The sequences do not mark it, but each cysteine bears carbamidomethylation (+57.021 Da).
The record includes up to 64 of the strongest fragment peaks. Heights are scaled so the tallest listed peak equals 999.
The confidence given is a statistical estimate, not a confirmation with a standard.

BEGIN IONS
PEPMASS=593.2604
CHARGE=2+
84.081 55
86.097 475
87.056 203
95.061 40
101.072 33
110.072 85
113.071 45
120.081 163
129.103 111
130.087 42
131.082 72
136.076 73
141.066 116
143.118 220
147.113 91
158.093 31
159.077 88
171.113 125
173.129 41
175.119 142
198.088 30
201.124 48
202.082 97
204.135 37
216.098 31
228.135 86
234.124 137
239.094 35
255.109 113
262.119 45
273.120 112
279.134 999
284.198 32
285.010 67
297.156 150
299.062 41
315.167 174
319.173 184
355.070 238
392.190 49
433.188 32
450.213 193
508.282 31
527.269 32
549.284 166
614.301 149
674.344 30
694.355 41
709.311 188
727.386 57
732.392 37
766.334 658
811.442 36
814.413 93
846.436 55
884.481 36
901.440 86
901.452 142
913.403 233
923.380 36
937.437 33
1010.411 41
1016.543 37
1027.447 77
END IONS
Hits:
1. GTNFGCVMGSR	99%
PTMs: only the fixed ones | Calculated monoisotopic mass: 1184.5067 Da | Share of listed intensity explained: 38% | Protein: CN hydrolase domain-containing protein (SMACR_04139, A0A8S8ZP07) | Residues: 54-64 | Measured neutral mass: 1184.506 Da | Stretches of unproven order: G1-T2, G9-S10
Identified fragments: {"imm N": 87.056, "imm F": 120.081, "a2+": 131.082, "b2-H2O+": 141.066, "y1-NH3+": 158.093, "b2+": 159.077, "y1+": 175.119, "b3-H2O+": 255.109, "b3+": 273.120, "y3+": 319.173, "y4-NH3+": 433.188, "y4+": 450.213, "y5+": 549.284, "y6+": 709.311, "y7+": 766.334, "y8+": 913.403, "y9-NH3+": 1010.411, "y9+": 1027.447}

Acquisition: This sample is of Sordaria macrospora origin. Mycelium ground in liquid nitrogen, lysed, SDS-denatured; biotinylated proteins enriched on Strep-Tactin Sepharose, short SDS-PAGE, in-gel trypsin digest, C18 StageTips; nanoLC C18 50 cm, Q Exactive HF, HCD, label-free quantification (MaxQuant). Experimental condition: material: mycelium; medium: Sordaria Westergaard's medium with 50 nM biotin and 40 mg/L arginine; time: 4 days growth; treatment: biotin boost 10 µM, 30 min; extract: biotin affinity purification (Strep-Tactin). Proteolysis: trypsin. Spectrometer: Q Exactive HF. Charge deconvolution was applied to those fragments whose charge was readable.